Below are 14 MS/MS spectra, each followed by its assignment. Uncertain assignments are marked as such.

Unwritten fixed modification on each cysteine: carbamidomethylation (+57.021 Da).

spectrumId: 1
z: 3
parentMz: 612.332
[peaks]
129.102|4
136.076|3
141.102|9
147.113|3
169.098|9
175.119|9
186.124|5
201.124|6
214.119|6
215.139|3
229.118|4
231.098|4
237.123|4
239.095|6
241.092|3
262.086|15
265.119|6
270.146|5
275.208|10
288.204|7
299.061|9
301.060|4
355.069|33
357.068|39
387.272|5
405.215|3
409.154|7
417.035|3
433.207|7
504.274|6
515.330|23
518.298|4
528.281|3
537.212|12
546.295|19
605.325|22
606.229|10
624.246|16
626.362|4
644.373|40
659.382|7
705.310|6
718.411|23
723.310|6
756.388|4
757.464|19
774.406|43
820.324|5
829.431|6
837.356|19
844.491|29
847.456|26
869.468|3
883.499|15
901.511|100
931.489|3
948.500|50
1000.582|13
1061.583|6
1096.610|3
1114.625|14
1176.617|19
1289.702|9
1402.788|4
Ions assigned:
m/z 147.113: y1
m/z 275.208: y2
m/z 504.274: y4
m/z 605.325: y5
m/z 718.411: y6
m/z 847.456: y7
m/z 948.500: y8
m/z 1061.583: y9
m/z 1176.617: y10
m/z 1289.702: y11
m/z 1402.788: y12
m/z 869.468: y15++
m/z 169.098: b2
m/z 270.146: b3
m/z 433.207: b4
m/z 546.295: b5
m/z 659.382: b6
m/z 774.406: b7
m/z 129.102: y1-H2O
m/z 829.431: y7-H2O
m/z 931.489: y8-NH3
m/z 528.281: b5-H2O
m/z 756.388: b7-H2O
m/z 141.102: a2
m/z 405.215: a4
m/z 518.298: a5
m/z 136.076: Imm-Y
What it could be: {"PATYLLDITELTNDKK": "almost certain, 99%"}
Monoisotopic mass: 1833.9724 Da; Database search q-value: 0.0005; Neutral mass: 1833.974 Da

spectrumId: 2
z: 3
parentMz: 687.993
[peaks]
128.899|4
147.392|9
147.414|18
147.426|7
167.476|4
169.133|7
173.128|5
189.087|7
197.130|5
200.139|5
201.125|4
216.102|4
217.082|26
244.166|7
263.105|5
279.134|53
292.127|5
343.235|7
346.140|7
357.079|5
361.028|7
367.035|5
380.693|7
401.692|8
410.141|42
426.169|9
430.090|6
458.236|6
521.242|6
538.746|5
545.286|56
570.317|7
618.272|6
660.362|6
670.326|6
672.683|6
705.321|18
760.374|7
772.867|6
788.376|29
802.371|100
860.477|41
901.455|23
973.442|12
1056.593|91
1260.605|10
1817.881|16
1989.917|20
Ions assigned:
m/z 545.286: y4
m/z 705.321: y5
m/z 802.371: y6
m/z 401.692: y6++
m/z 973.442: y8
m/z 618.272: b5
m/z 788.376: b7
m/z 901.455: b8
m/z 1260.605: b12
m/z 670.326: b13-H2O++
What it could be: {"SCVRN[Deamidated]GIISTGNPCPICR": "highly likely, 85%"}
Monoisotopic mass: 2060.9554 Da; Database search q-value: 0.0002; Neutral mass: 2060.957 Da

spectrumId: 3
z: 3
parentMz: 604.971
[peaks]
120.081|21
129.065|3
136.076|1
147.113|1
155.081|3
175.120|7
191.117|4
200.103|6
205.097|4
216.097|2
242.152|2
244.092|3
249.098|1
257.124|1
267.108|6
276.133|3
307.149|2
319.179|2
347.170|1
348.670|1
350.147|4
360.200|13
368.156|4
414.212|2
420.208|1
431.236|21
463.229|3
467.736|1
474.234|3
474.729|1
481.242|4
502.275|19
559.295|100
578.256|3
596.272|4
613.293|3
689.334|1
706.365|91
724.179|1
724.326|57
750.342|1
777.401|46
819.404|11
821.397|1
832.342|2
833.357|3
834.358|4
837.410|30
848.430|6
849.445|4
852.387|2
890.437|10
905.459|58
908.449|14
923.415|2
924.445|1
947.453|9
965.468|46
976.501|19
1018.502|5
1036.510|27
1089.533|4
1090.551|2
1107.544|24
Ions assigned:
m/z 175.120: y1
m/z 360.200: y3
m/z 431.236: y4
m/z 502.275: y5
m/z 559.295: y6
m/z 706.365: y7
m/z 777.401: y8
m/z 848.430: y9
m/z 905.459: y10
m/z 976.501: y11
m/z 267.108: b2
m/z 368.156: b3
m/z 481.242: b4
m/z 596.272: b5
m/z 724.326: b6
m/z 837.410: b7
m/z 908.449: b8
m/z 965.468: b9
m/z 1036.510: b10
m/z 1107.544: b11
m/z 414.212: y4-NH3
m/z 689.334: y7-NH3
m/z 249.098: b2-H2O
m/z 350.147: b3-H2O
m/z 463.229: b4-H2O
m/z 578.256: b5-H2O
m/z 819.404: b7-H2O
m/z 890.437: b8-H2O
m/z 947.453: b9-H2O
m/z 474.234: b9-H2O++
m/z 474.729: b9-NH3++
m/z 1018.502: b10-H2O
m/z 1089.533: b11-H2O
m/z 129.065: internal-AG
m/z 200.103: internal-AGA
m/z 205.097: internal-FG
m/z 216.097: internal-N[Deamidated]Q-CO
m/z 242.152: internal-QL
m/z 244.092: internal-N[Deamidated]Q
m/z 257.124: internal-AGQ
m/z 276.133: internal-AFG
m/z 347.170: internal-GAAF
m/z 120.081: Imm-F
What it could be: {"EHTLN[Deamidated]QLAGAAFGAAGQR": "almost certain, 98%"}
Monoisotopic mass: 1811.8915 Da; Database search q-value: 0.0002; Neutral mass: 1811.891 Da

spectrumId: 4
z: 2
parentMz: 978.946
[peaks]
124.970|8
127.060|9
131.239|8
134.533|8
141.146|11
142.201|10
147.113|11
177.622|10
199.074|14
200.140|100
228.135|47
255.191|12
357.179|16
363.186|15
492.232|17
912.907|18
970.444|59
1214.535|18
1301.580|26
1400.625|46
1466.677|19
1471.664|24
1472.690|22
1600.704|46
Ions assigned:
m/z 147.113: y1
m/z 363.186: y3
m/z 492.232: y4
m/z 1301.580: y11
m/z 1400.625: y12
m/z 1471.664: y13
m/z 1600.704: y14
m/z 228.135: b2
m/z 357.179: b3
m/z 912.907: y16-H2O++
m/z 200.140: a2
m/z 970.444: precursor-NH3++
What it could be: {"NLEEAVEELSLTDESEK + a sodium ion in place of a proton (+21.982 Da) (site open)": "highly likely, 90%"}
Neutral mass: 1955.877 Da

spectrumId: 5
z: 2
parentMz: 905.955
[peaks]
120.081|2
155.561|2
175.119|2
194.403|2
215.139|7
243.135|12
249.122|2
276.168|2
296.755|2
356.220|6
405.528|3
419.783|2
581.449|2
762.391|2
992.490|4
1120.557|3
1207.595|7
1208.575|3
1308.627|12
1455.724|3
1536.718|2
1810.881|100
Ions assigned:
m/z 762.391: y7
m/z 992.490: y9
m/z 1120.557: y11
m/z 1207.595: y12
m/z 1308.627: y13
m/z 1455.724: y14
m/z 243.135: b2
m/z 356.220: b3
m/z 215.139: a2
m/z 120.081: Imm-F
What it could be: {"EIIFTSGATESN[Deamidated]NISVK": "about even, 45%", "EIIFTSGATESNN[Deamidated]ISVK": "about even, 40%"}
Same sequence; the site is what is uncertain.
Neutral mass: 1809.895 Da

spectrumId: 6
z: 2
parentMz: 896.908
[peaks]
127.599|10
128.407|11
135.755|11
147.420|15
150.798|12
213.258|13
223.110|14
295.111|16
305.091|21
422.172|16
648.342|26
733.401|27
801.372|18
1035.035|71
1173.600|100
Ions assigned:
m/z 422.172: y3
m/z 648.342: y5
m/z 1173.600: y9
m/z 305.091: b3
What it could be: {"CGSGEQPEWILLCDK with an M+1 precursor": "highly likely, 90%"}
Monoisotopic mass: 1790.7968 Da; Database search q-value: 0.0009; Neutral mass: 1791.801 Da (M+1 peak)

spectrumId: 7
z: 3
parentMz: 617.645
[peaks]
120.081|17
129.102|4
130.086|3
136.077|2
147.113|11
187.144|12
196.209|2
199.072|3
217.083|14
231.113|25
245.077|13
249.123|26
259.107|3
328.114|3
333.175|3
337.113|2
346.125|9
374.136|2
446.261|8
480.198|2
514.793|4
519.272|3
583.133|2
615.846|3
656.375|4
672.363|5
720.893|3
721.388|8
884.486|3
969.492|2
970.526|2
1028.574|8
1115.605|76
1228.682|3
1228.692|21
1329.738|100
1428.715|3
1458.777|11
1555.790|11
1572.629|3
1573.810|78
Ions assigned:
m/z 147.113: y1
m/z 333.175: y3
m/z 446.261: y4
m/z 672.363: y6
m/z 1028.574: y9
m/z 514.793: y9++
m/z 1115.605: y10
m/z 1228.692: y11
m/z 1329.738: y12
m/z 1458.777: y13
m/z 1573.810: y14
m/z 129.102: y1-H2O
m/z 130.086: y1-NH3
m/z 720.893: y13-H2O++
m/z 721.388: y13-NH3++
m/z 1555.790: y14-H2O
m/z 259.107: b2-H2O
m/z 374.136: b3-H2O
m/z 249.123: a2
m/z 217.083: internal-N[Deamidated]E-CO
m/z 245.077: internal-N[Deamidated]E
m/z 328.114: internal-N[Deamidated]ET-H2O
m/z 346.125: internal-N[Deamidated]ET
m/z 120.081: Imm-F
What it could be: {"EFN[Deamidated]ETLSSLRPELGEK with an M+1 precursor": "highly likely, 90%"}
Monoisotopic mass: 1848.9105 Da; Neutral mass: 1849.913 Da (M+1 peak)

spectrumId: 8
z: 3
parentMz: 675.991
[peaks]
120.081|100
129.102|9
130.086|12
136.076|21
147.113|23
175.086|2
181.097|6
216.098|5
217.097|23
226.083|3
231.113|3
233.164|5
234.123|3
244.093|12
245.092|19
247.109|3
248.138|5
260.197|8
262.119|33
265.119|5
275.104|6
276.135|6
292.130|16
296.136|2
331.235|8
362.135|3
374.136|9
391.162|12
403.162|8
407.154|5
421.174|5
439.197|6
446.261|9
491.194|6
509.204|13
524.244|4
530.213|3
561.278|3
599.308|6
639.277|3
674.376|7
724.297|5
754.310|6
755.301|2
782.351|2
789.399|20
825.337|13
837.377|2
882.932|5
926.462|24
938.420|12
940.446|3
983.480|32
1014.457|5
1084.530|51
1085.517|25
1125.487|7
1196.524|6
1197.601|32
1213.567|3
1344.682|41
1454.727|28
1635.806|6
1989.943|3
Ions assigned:
m/z 147.113: y1
m/z 260.197: y2
m/z 331.235: y3
m/z 446.261: y4
m/z 674.376: y6
m/z 789.399: y7
m/z 926.462: y8
m/z 983.480: y9
m/z 1084.530: y10
m/z 599.308: y11++
m/z 1344.682: y12
m/z 1635.806: y14
m/z 882.932: y15++
m/z 262.119: b2
m/z 391.162: b3
m/z 129.102: y1-H2O
m/z 130.086: y1-NH3
m/z 1454.727: y13-H2O
m/z 245.092: b2-NH3
m/z 374.136: b3-NH3
m/z 234.123: a2
m/z 216.098: internal-NE-CO
m/z 226.083: internal-NE-H2O
m/z 244.093: internal-NE
m/z 248.138: internal-QF-CO
m/z 276.135: internal-QF
m/z 292.130: internal-YQ
m/z 296.136: internal-TGH
m/z 403.162: internal-EYQ-H2O
m/z 407.154: internal-NEY
m/z 421.174: internal-EYQ
m/z 439.197: internal-YQF
m/z 120.081: Imm-F
m/z 136.076: Imm-Y
What it could be: {"FNEYQFLTGHDIDDAIK": "almost certain, 99%"}
Monoisotopic mass: 2024.9480 Da; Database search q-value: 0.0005; Neutral mass: 2024.951 Da; Peptide ends: one end was not made by the enzyme

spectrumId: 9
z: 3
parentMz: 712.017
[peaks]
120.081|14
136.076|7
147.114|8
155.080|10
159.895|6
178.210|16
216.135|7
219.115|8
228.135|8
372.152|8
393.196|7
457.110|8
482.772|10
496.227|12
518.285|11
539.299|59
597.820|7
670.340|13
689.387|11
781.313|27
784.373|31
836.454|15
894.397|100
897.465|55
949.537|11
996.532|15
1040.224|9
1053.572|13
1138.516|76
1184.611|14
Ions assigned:
m/z 147.114: y1
m/z 539.299: y5
m/z 670.340: y6
m/z 784.373: y7
m/z 897.465: y8
m/z 996.532: y9
m/z 781.313: b6
m/z 894.397: b7
m/z 496.227: b8++
m/z 1138.516: b9
m/z 228.135: internal-NL
m/z 120.081: Imm-F
What it could be: {"[Carbamyl]-ENLEHDLPFVLNMPTGHK": "more likely than not, 80%"}
Neutral mass: 2133.029 Da

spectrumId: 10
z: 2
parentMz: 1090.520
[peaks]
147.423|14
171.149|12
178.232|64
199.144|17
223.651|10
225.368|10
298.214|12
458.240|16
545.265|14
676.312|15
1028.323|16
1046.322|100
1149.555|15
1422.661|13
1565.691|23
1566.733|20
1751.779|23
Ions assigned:
m/z 458.240: y4
m/z 545.265: y5
m/z 676.312: y6
m/z 1149.555: y11
m/z 1565.691: y17
m/z 199.144: b2
m/z 298.214: b3
m/z 171.149: a2
What it could be: {"VVVMGQGSGGSAASLMAMSPEGR with an M+1 precursor": "highly likely, 90%"}
Monoisotopic mass: 2178.0231 Da; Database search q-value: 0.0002; Neutral mass: 2179.025 Da (M+1 peak)

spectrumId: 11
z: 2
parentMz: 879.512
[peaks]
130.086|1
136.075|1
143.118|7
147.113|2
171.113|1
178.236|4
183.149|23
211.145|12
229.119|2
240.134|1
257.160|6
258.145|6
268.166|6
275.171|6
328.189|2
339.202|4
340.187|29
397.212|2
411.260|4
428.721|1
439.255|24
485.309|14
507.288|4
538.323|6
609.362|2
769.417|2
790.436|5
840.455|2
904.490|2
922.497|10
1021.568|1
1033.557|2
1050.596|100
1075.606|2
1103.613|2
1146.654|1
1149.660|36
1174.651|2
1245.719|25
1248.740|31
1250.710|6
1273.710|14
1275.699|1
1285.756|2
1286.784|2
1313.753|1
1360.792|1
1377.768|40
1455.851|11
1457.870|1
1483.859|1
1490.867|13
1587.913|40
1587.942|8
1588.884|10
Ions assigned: no ion series assigned
What it could be: unknown
Neutral mass: 1757.009 Da

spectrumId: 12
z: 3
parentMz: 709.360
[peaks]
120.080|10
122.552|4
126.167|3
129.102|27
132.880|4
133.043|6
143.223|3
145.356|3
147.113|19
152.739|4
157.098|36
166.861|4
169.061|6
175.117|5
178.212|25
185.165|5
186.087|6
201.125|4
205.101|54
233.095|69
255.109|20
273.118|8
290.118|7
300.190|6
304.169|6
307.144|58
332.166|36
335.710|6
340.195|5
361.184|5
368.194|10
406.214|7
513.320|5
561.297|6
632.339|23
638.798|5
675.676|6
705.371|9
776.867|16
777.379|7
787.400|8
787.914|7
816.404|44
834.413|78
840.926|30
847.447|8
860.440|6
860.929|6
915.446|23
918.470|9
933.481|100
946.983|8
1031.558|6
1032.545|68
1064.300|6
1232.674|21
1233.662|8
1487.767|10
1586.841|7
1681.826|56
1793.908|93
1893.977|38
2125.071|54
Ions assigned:
m/z 147.113: y1
m/z 307.144: y2
m/z 406.214: y3
m/z 776.867: y12++
m/z 840.926: y13++
m/z 1793.908: y14
m/z 946.983: y15++
m/z 233.095: b2
m/z 332.166: b3
m/z 860.440: b14++
m/z 129.102: y1-H2O
m/z 290.118: y2-NH3
m/z 205.101: a2
m/z 304.169: a3
m/z 2125.071: precursor
m/z 120.080: Imm-F
m/z 133.043: Imm-C(cam)
What it could be: {"TMVIKDIEREDIEFVCK with an M+1 precursor": "highly likely, 90%"}
Monoisotopic mass: 2124.0595 Da; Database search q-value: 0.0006; Neutral mass: 2125.058 Da (M+1 peak)

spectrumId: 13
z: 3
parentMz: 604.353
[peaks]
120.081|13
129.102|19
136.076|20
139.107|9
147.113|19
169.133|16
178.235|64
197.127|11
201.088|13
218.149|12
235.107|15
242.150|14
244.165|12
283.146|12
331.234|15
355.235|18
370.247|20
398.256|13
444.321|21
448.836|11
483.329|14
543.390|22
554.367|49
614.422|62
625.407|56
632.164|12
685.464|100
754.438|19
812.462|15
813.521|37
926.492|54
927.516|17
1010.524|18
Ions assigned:
m/z 147.113: y1
m/z 218.149: y2
m/z 331.234: y3
m/z 444.321: y4
m/z 543.390: y5
m/z 614.422: y6
m/z 685.464: y7
m/z 813.521: y8
m/z 370.247: b4
m/z 483.329: b5
m/z 554.367: b6
m/z 625.407: b7
m/z 754.438: b8
m/z 926.492: b10
m/z 129.102: y1-H2O
m/z 201.088: internal-AE
m/z 242.150: internal-AAV
m/z 355.235: internal-AAVI
What it could be: {"KAAVIAAEGDAQAAVLLAK with an M+1 precursor": "almost certain, 99%"}
Monoisotopic mass: 1809.0360 Da; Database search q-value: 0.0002; Neutral mass: 1810.037 Da (M+1 peak)

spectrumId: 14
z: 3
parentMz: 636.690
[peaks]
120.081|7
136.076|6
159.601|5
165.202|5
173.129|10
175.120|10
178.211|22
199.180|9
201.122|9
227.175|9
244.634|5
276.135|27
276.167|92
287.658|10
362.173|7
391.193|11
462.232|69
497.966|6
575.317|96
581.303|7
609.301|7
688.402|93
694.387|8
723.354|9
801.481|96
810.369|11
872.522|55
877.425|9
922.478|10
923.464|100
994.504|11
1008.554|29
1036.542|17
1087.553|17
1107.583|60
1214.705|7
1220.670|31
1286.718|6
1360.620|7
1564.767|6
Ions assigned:
m/z 175.120: y1
m/z 276.167: y2
m/z 391.193: y3
m/z 462.232: y4
m/z 575.317: y5
m/z 688.402: y6
m/z 801.481: y7
m/z 872.522: y8
m/z 201.122: b2
m/z 694.387: b7
m/z 923.464: b9
m/z 1036.542: b10
m/z 1107.583: b11
m/z 1220.670: b12
m/z 173.129: a2
m/z 1008.554: a10
m/z 199.180: internal-LI-CO
m/z 227.175: internal-LI
What it could be: {"ISALTHANN[Deamidated]IALIIADTR": "about even, 60%", "ISALTHAN[Deamidated]NIALIIADTR": "less likely, 35%"}
Same sequence; the site is what is uncertain.
Neutral mass: 1907.048 Da

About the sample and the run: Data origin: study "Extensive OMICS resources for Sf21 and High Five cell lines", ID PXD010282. Species in the dataset: Spodoptera frugiperda and Trichoplusia ni. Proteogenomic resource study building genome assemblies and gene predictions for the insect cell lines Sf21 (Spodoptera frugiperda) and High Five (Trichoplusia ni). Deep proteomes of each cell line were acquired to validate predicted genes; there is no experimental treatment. The digesting enzyme was trypsin. Fragment peaks have been charge-reduced to 1+ wherever their charge could be determined.